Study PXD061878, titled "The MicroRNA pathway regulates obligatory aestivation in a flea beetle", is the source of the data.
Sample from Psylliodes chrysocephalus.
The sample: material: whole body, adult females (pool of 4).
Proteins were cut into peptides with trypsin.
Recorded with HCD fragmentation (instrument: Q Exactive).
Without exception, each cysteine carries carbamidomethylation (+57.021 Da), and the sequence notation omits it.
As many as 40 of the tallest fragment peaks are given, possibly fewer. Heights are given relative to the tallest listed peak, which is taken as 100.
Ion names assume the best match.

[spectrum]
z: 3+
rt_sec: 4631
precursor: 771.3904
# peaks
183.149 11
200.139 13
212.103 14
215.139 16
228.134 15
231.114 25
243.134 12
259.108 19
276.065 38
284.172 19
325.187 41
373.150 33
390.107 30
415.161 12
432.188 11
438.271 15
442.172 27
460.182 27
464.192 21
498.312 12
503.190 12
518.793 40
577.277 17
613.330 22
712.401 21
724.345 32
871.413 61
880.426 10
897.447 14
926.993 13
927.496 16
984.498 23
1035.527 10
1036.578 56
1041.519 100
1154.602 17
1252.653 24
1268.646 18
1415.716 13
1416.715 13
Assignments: y2 +HK (284.172), y5 +DTI (613.330), y6 +V (712.401), y9 +PNL (1036.578), y9 2+ (518.793), y11 +SE (1252.653), y12 +Y (1415.716), y16 2+ (926.993), b2 +[-17.0265]-QF (259.108), b3 +N (373.150), b4 +S (460.182), b8 (897.447), b4-H2O (442.172), b8-NH3 (880.426), a2 (231.114), a4 (432.188), int PLN (325.187), int PLNL (438.271), y16 2+ isotope (927.496), y12 isotope (1416.715)
Assignment: [-17.0265]-QFNSPLNLYSEPNLVDTIHK
Reliability: 99%
Molecular formula: C105H158N26O33
Precursor error: +0.4 ppm
Bonds covered: 9 of 19
Species: Psylliodes chrysocephalus
Observed mass: 2311.149 Da
Residues the ladder does not order: Q1-F2, P5-L8, S10-E11, P12-L14, D16-I18, H19-K20
Probably mixed in: DCNLGLFFICER, charge 2, m/z 772.36; its peaks: b2 (276.065), b3 (390.107), y3 (464.192), b4 (503.190), y4 (577.277), y5 (724.345), y6 (871.413), y7 (984.498), y8 (1041.519), y9 (1154.602), y10 (1268.646)